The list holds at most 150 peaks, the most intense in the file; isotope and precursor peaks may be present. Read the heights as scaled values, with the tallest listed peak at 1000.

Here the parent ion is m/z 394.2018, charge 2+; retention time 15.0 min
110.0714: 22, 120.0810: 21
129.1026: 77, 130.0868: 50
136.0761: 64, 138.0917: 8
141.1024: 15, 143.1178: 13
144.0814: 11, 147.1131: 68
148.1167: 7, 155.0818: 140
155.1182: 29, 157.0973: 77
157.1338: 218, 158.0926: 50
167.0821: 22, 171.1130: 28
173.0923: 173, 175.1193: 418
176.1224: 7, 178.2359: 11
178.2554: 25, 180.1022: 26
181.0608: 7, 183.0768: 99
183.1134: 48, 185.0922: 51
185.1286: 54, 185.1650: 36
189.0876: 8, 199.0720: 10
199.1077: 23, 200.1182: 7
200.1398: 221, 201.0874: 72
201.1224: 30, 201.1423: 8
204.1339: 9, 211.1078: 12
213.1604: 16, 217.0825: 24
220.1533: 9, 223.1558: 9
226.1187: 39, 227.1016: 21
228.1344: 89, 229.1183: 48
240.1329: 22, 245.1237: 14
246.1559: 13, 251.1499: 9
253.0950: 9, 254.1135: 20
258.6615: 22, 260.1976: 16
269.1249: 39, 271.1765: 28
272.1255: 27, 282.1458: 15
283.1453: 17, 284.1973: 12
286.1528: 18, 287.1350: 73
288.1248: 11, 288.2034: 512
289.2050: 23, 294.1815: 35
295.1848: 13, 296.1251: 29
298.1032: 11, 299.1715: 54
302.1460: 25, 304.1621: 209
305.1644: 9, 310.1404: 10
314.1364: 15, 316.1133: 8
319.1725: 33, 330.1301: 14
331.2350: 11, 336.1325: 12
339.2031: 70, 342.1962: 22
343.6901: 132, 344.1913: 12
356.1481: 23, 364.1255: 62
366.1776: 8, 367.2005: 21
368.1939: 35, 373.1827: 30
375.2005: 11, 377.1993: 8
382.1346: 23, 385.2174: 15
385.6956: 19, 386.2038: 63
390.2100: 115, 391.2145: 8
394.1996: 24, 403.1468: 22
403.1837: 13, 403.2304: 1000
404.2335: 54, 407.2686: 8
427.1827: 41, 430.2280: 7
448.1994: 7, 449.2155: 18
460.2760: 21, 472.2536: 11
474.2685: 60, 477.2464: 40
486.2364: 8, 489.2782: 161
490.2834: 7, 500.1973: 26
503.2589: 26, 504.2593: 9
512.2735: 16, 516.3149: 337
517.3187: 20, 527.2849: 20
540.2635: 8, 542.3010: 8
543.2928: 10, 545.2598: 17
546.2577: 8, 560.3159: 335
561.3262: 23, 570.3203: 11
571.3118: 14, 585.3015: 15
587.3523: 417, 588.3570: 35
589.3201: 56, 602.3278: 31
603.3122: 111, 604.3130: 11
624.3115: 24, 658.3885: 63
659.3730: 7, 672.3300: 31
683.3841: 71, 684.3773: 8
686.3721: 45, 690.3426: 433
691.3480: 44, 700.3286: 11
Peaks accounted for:
y3 403.23
y2 288.20
y6 690.34
y1 175.12
y5 603.31
a2 157.10
y3-NH3 386.20
y4 474.27
y3 isotope 404.23
b2 185.09
y1-NH3 158.09
y6 isotope 691.35
y6-H2O 672.33
b3-H2O 296.13
y2-NH3 271.18
b5 500.20
p 2+ 394.20
y2 isotope 289.21
int. SEAD 403.15
b2-H2O 167.08
y5-H2O 585.30
b3 314.14
y3-H2O 385.22
int. EAD-H2O 298.10
y5 isotope 604.31
int. EAD 316.11
y1 isotope 176.12
Top hit: PSEADIR
Certainty: 0.99
Theoretical neutral mass: 786.3872 Da
Error: +2.4 ppm
Explained intensity: 38%
Bond coverage: 6 of 6
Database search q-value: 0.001
Observed mass: 786.389 Da
Residues the ladder does not order: none

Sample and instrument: In terms of species, the sample is from Moorella thermoacetica ATCC 39073. The sample: strain: ATCC 39073. Protein cleavage by trypsin. Spectra were recorded on Orbitrap Fusion Lumos using HCD fragmentation.